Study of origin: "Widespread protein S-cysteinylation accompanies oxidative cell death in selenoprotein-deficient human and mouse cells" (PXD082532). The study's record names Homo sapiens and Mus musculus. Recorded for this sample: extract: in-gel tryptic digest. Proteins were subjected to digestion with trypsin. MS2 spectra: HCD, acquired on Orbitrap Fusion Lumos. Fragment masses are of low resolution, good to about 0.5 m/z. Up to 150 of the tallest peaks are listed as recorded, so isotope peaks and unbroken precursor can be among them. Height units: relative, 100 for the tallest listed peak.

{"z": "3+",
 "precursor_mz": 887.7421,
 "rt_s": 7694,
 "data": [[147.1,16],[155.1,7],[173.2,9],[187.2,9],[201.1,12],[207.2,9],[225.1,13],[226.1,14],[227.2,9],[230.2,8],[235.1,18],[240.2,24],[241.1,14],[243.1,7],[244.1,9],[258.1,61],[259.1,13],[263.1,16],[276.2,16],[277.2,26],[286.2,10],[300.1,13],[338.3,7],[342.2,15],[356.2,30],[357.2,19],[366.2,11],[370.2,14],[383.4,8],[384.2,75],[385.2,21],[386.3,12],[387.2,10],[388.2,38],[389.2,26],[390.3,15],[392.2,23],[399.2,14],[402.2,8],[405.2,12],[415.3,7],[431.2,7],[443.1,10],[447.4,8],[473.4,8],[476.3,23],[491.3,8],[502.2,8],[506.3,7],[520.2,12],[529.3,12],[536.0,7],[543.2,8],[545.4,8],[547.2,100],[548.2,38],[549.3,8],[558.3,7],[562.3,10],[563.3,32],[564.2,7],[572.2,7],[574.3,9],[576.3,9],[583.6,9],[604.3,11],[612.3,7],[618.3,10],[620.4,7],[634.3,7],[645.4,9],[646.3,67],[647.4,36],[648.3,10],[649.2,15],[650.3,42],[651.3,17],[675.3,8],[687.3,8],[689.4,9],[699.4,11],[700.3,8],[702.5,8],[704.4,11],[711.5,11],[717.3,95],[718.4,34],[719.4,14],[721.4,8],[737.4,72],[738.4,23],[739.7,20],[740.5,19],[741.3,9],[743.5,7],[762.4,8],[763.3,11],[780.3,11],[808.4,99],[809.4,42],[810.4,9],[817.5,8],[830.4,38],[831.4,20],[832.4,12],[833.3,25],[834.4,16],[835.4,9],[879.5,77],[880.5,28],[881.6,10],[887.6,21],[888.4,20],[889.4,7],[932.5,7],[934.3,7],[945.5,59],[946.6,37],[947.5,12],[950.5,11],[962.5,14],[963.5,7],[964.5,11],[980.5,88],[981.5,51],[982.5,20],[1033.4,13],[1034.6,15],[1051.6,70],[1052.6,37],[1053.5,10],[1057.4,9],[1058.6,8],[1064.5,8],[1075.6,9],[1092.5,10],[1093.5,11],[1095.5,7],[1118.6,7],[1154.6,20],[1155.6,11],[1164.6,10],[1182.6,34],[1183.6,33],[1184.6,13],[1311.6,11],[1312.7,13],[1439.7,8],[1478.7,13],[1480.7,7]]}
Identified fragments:
808.4	y8
980.5	y10
879.5	y9
737.4	y7
1051.6	y11
981.5	y10+i
809.4	y8+i
650.3	y6
1052.6	y11+i
1182.6	y12
563.3	y5
880.5	y9+i
738.4	y7+i
476.3	y4
651.3	y6+i
276.2	y2
147.1	y1
1034.6	y11-NH3
962.5	y10-H2O
520.2	a3
1311.6	y13
1093.5	b8 or b19^2
1057.4	y20^2
545.4	y5-H2O
1439.7	y14
564.2	y5+i
Rank 1: (carb)-LC(nem)YVALDFEQEMATAASSSSLEK
How sure: 85%
Lower-ranked matches: none
PTMs: carbamylation on the N-terminus and N-ethylmaleimide on C2
Calculated mass: 2660.1986 Da
Precursor mass error: +2.2 ppm
Bonds covered: 14 of 22
Observed mass: 2660.204 Da